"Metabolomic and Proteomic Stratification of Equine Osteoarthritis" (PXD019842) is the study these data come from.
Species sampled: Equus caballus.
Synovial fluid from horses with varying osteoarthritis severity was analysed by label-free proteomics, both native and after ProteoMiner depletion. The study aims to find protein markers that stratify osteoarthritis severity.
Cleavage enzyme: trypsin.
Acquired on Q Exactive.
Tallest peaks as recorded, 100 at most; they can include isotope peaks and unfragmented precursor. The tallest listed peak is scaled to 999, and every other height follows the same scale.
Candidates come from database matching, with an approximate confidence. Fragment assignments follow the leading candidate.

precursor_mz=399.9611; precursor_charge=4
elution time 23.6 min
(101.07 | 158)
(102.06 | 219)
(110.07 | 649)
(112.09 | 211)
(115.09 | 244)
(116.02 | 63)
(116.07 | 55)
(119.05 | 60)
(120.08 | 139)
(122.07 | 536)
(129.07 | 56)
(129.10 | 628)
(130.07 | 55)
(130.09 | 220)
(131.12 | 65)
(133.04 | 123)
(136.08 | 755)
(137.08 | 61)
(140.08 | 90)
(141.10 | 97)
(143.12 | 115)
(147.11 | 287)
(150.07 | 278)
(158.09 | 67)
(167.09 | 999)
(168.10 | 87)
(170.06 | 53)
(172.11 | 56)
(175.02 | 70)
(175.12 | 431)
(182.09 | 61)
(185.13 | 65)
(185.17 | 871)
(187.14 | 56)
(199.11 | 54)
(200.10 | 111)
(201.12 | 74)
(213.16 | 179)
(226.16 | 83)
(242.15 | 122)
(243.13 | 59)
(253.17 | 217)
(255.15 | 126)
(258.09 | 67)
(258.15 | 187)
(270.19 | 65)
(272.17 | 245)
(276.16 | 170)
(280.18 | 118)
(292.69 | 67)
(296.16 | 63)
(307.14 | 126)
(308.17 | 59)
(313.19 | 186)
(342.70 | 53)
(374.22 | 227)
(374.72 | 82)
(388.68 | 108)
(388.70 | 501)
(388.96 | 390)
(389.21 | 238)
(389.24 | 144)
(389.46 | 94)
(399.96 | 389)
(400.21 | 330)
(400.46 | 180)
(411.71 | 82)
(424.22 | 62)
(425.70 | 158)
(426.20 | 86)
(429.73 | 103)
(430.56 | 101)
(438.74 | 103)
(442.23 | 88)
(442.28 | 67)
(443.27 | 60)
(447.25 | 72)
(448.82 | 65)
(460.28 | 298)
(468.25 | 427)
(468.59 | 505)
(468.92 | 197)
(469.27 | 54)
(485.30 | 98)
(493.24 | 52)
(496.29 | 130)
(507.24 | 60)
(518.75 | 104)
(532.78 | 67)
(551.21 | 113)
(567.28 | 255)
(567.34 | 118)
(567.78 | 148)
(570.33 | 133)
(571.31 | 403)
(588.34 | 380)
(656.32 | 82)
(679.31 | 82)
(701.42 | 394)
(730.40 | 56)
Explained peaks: 167.09 a1; 136.08 imm. Y; 110.07 imm. H; 468.59 y11 3+ isotope; 175.12 y1; 468.25 y11 3+; 399.96 parent 4+; 400.21 parent 4+ isotope; 567.28 y9 2+; 272.17 y2; 374.22 y6 2+; 102.06 imm. E; 112.09 imm. R-NH3; 468.92 y11 3+ 2nd isotope; 400.46 parent 4+ 2nd isotope; 425.70 b6 2+; 567.78 y9 2+ isotope; 255.15 y2-NH3; 133.04 imm. C(cam); 280.18 a2; 567.34 y5-NH3; 518.75 y8 2+; 438.74 y7 2+; 429.73 y7-H2O 2+; 430.56 y10 3+; 485.30 y4; 168.10 a1 isotope; 426.20 b6 2+ isotope; 374.72 y6 2+ isotope; 447.25 b3-NH3; 292.69 y5 2+; 158.09 y1-NH3; 137.08 imm. Y isotope; 507.24 b7 2+; 308.17 b2; 730.40 y6-NH3
ID: H(cam)LRPC(cam)EYVGRPR 70% / (cam)-HLRPC(cam)EYVGRPR 15%
These differ only in where the modification sits.
Organism: Equus caballus